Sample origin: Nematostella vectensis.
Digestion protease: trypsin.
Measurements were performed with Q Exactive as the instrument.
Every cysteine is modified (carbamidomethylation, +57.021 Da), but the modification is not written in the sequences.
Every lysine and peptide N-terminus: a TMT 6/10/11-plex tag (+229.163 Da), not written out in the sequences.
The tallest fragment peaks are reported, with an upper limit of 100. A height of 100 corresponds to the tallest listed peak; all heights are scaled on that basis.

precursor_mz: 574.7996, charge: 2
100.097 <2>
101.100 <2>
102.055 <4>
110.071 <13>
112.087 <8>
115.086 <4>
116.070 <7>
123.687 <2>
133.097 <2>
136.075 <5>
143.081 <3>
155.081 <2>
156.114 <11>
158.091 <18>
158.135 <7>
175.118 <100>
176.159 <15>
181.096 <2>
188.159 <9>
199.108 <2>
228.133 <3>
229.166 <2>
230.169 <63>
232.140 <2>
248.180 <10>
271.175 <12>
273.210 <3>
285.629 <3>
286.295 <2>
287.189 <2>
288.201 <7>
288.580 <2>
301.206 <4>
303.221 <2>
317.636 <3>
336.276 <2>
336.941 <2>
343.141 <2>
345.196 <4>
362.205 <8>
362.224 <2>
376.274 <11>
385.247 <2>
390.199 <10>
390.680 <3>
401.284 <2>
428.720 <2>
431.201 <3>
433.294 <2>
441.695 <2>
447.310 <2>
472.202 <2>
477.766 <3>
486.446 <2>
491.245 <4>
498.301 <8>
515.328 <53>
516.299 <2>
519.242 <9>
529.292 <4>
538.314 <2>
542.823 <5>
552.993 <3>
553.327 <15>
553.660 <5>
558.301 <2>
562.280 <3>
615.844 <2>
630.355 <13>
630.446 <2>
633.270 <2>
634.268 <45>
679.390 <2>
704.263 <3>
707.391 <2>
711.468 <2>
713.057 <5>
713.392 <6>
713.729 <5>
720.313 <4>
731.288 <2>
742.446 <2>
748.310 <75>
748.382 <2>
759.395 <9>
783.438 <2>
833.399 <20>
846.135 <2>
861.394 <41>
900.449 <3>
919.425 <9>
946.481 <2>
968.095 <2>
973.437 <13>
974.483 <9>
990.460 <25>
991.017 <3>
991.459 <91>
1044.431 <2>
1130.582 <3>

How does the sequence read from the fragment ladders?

Precursor m/z 574.7996, charge 2+, neutral mass 1147.585 Da.

Take water plus a proton (19.018) as the start and read the y series from the C-terminus:
y1 175.118: +156.100 = R
y2 288.201: +113.083 = L/I
y3 401.284: +113.083 = L/I
y4 515.328: +114.044 = N
y5 630.355: +115.027 = D
y6 759.395: +129.040 = E
Last y ion to whole peptide (MH+): 389.20 = C(+57.02) with the terminal +229.16

b series, read from the N-terminus, beginning at a proton (1.007):
b1 390.199: +389.192 = C(+57.02) with the terminal +229.16
b2 519.242: +129.043 = E
b3 634.268: +115.026 = D
b4 748.310: +114.042 = N
b5 861.394: +113.084 = L/I
b6 974.483: +113.089 = L/I
(MH+ - H2O) less the final b ion: 156.10 = R

CEDNIIR, calculated mass 1147.586 Da, is the peptide that was matched. Note that the steps do not separate L from I.

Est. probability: 0.99
Peak assignments:
102.06  immonium E
112.09  immonium R-NH3
158.09  y1-NH3
175.12  y1
228.13  NI internal
230.17  cleaved tag
271.18  y2-NH3
288.20  y2
362.21  a1
390.20  b1
401.28  y3
472.20  EDNI internal
491.25  a2
498.30  y4-NH3
515.33  y4
519.24  b2
630.36  y5
634.27  b3
720.31  a4
731.29  b4-NH3
748.31  b4
759.40  y6
833.40  a5
861.39  b5
946.48  a6
974.48  b6